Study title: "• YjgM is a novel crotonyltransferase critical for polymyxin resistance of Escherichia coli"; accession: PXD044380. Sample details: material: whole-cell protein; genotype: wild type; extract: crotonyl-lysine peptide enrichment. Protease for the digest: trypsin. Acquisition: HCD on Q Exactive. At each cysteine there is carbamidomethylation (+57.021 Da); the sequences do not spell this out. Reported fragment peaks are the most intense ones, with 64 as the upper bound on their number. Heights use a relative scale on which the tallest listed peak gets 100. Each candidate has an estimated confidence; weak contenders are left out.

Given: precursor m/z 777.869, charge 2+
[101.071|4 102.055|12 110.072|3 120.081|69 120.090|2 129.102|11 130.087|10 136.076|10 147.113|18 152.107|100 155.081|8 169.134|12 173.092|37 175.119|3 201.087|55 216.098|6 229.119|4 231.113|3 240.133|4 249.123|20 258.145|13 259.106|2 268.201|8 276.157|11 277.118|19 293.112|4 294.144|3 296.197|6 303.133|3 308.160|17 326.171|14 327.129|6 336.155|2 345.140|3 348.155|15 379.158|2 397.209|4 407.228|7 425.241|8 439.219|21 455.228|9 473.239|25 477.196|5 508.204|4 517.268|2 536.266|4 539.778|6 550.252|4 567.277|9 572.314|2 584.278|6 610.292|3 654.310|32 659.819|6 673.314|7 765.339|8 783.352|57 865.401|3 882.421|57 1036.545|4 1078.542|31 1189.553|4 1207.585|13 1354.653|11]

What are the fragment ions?
120.081 (imm F) | 783.352 (y6) | 882.421 (y7) | 201.087 (b2) | 173.092 (a2) | 654.310 (y5) | 1078.542 (y8) | 473.239 (int(FEK(cr))) | 439.219 (y3) | 249.123 (int(EF-CO)) | 277.118 (int(EF)) | 147.113 (y1) | 308.160 (int(EK(cr)-H2O)) | 348.155 (b3) | 326.171 (int(EK(cr))) | 258.145 (y2-H2O) | 1207.585 (y9) | 102.055 (imm E) | 276.157 (y2) | 129.102 (y1-H2O) | 1354.653 (y10) | 136.076 (imm Y) | 130.087 (y1-NH3) | 455.228 (int(FEK(cr)-H2O)) | 567.277 (y4) | 268.201 (int(K(cr)V-CO)) | 765.339 (y6-H2O) | 425.241 (int(EK(cr)V)) | 407.228 (int(EK(cr)V-H2O)) | 673.314 (b5) | 216.098 (int(SQ)) | 327.129 (int(ESQ-H2O)) | 539.778 (y8²⁺) | 296.197 (int(K(cr)V)) | 477.196 (b4) | 229.119 (int(VE)) | 293.112 (int(YE)) | 550.252 (y4-NH3) | 101.071 (imm Q) | 508.204 (int(ESQY)) | 865.401 (y7-NH3) | 345.140 (int(ESQ)) | 259.106 (int(EF-H2O))

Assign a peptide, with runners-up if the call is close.
* AEFEK(cr)VESQYEK (99%)

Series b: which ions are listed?
b2, b3, b4 and b5.